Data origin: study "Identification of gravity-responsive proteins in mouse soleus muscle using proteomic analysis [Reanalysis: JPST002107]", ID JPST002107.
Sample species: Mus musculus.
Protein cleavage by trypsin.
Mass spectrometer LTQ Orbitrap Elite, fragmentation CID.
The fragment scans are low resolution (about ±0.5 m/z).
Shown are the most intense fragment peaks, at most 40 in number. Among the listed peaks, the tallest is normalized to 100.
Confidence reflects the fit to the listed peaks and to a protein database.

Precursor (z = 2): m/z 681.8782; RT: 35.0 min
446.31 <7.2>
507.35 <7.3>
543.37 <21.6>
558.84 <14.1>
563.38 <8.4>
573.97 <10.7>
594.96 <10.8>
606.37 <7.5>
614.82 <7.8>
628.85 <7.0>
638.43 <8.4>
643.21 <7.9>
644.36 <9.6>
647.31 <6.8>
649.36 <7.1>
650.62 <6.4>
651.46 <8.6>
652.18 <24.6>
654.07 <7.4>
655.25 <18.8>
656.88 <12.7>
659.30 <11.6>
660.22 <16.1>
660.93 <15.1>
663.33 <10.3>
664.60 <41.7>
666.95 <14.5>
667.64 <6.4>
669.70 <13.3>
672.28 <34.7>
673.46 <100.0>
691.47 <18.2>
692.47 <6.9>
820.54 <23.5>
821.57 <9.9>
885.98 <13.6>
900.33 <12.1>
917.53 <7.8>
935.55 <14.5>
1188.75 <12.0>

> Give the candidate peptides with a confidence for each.
1. SALRDEKGALFR | high

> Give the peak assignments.
820.54: y7; 543.37: b5; 691.47: y6; 935.55: y8; 1188.75: b11; 594.96: b11^2+; 821.57: y7 M+1; 644.36: a6; 638.43: y11^2+; 563.38: y5; 917.53: y8-H2O; 692.47: y6 M+1

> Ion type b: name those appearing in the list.
b5 and b11.

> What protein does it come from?
Acyl-coenzyme A thioesterase 2, mitochondrial (Acot2, Q9QYR9), residues 77 to 88.